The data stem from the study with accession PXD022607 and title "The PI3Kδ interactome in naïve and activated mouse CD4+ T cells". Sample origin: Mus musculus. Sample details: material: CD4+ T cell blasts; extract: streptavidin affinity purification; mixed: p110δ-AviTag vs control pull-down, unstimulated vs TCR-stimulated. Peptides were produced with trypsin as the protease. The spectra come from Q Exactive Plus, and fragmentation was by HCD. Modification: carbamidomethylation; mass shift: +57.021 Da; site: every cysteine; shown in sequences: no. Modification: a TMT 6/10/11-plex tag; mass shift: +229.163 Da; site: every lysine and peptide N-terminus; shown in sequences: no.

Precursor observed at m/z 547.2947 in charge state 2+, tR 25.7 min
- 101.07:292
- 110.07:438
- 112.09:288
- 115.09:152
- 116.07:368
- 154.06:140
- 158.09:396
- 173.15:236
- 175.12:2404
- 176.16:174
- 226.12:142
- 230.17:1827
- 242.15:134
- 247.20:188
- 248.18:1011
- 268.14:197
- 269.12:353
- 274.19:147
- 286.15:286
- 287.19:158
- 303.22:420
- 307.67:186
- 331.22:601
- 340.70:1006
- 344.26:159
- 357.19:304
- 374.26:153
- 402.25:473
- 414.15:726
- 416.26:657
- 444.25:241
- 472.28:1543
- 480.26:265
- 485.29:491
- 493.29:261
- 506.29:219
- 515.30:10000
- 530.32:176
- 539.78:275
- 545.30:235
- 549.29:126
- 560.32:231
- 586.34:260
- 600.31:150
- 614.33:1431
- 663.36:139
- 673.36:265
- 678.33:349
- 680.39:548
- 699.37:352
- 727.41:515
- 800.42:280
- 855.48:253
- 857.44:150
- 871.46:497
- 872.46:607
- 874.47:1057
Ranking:
1. TAM[Oxidation]ELQR 99%
Formula: C42[13C]4H81N12[15N]O15S | Mass error: -4.7 ppm | Explained intensity: 62% | Bonds covered: 5 of 6 | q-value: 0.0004 | Protein match: SWI/SNF-related matrix-associated actin-dependent regulator of chromatin subfamily A member 5 (Smarca5, Q91ZW3) | Residues: 992-998 | Organism: Mus musculus | Order taken from the database: L5-Q6
Labelled peaks: y1 (175.12), y3 (416.26), y4 (545.30), b1 (331.22), b2 (402.25), b3 (549.29), b4 (678.33), y1-NH3 (158.09), y2-NH3 (286.15), y6-CH4SO (699.37), b3-CH4SO (485.29), b4-CH4SO (614.33), b5-CH4SO (727.41), b6-CH4SO (855.48), a1 (303.22), a2 (374.26), p-CH4SO++ (515.30), imm(Q) (101.07), imm(R-NH3) (112.09), intact tag (230.17)